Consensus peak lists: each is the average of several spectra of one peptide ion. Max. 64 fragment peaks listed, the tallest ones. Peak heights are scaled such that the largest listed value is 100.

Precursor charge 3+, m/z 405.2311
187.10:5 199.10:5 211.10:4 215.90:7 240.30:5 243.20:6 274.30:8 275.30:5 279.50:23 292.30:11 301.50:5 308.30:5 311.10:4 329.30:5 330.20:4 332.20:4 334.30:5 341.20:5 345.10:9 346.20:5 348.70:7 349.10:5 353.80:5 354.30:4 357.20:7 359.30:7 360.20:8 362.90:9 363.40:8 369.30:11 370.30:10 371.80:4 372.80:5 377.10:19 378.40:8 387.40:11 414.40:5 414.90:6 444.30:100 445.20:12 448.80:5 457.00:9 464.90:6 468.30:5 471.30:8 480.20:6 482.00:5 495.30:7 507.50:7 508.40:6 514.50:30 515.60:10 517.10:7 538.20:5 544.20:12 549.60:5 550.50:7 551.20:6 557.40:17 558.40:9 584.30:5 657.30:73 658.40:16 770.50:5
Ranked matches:
1. GELDEIIGIVR (confidence 0.99)
Elemental formula: C53H92N14O18
Calculated monoisotopic mass: 1212.6714 Da
Matched intensity: 49%
Bond coverage: 6 of 10
Ions assigned:
187.10 5 b2
199.10 5 ?
211.10 4 ?
215.90 7 ?
240.30 5 ?
243.20 6 ?
274.30 8 y2
275.30 5 ?
279.50 23 y5²⁺
292.30 11 ?
301.50 5 ?
308.30 5 ?
311.10 4 ?
329.30 5 ?
330.20 4 ?
332.20 4 ?
334.30 5 ?
341.20 5 ?
345.10 9 ?
346.20 5 ?
348.70 7 ?
349.10 5 ?
353.80 5 ?
354.30 4 ?
357.20 7 ?
359.30 7 ?
360.20 8 ?
362.90 9 ?
363.40 8 ?
369.30 11 y3-H2O
370.30 10 ?
371.80 4 ?
372.80 5 ?
377.10 19 ?
378.40 8 ?
387.40 11 y3
414.40 5 ?
414.90 6 ?
444.30 100 y4
445.20 12 y4 iso1
448.80 5 ?
457.00 9 ?
464.90 6 ?
468.30 5 ?
471.30 8 ?
480.20 6 ?
482.00 5 ?
495.30 7 ?
507.50 7 ?
508.40 6 ?
514.50 30 y9²⁺
515.60 10 ?
517.10 7 ?
538.20 5 ?
544.20 12 b5
549.60 5 ?
550.50 7 ?
551.20 6 ?
557.40 17 y5
558.40 9 ?
584.30 5 ?
657.30 73 b6
658.40 16 b6 iso1
770.50 5 b7

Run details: The sample was sourced from Escherichia coli. Dissociation method: CID. Fragment masses are of low resolution, good to about 0.5 m/z.